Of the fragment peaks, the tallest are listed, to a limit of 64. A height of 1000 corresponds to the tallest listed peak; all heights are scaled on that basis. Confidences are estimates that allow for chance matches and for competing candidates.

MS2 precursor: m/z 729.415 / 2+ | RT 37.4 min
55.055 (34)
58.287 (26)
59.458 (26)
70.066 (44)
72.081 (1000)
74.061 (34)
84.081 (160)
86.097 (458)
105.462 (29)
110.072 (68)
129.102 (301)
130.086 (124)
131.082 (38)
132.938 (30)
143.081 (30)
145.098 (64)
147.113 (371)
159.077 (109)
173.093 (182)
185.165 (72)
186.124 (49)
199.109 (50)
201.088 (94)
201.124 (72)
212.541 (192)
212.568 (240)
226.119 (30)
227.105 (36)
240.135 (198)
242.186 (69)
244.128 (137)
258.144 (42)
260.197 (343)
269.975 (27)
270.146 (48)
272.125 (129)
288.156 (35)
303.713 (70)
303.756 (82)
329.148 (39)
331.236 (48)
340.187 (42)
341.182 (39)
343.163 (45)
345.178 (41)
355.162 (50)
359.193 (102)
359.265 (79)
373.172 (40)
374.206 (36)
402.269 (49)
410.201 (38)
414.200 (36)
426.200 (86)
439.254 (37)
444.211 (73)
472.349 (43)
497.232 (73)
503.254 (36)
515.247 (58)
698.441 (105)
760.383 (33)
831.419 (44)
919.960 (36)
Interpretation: ASVTSGKEPELVLK
Conf.: high
Not ruled out: none
PTMs: none; Molecular formula: C64H112N16O22; Share of listed intensity explained: 64%; Backbone bonds with an ion: 8 of 13; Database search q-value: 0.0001; Neutral mass: 1456.815 Da; Order not shown by the fragments: A1-S2, S5-E8, P9-E10
What each peak is: immonium P 70.07, immonium V 72.08, immonium T 74.06, immonium K-NH3 84.08, immonium L/I 86.10, y1-H2O 129.10, y1-NH3 130.09, a2 131.08, y1 147.11, b2 159.08, int(GK) 186.12, int(EP-CO) 199.11, int(VT) 201.12, int(EP) 227.11, b3-H2O 240.14, y2-H2O 242.19, b3 258.14, y2 260.20, int(SVT-H2O) 270.15, int(SVT) 288.16, int(PEL) 340.19, b4-H2O 341.18, int(VTSG) 345.18, b4 359.19, y3 359.27, int(TSGK) 374.21, int(PELV) 439.25, y4 472.35, y6 698.44, b8 760.38

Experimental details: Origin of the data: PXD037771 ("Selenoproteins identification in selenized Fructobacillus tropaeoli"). Species: Fructobacillus tropaeoli. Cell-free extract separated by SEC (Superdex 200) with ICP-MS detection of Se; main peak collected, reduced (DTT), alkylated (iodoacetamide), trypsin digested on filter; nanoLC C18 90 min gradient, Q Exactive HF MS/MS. Recorded for this sample: strain: CRL 2034; material: cell-free extract; medium: MRSf; time: 24 h growth; extract: size-exclusion chromatography selenium peak fraction, trypsin digest. Peptides were generated by digestion with trypsin. Instrument: Q Exactive HF, HCD.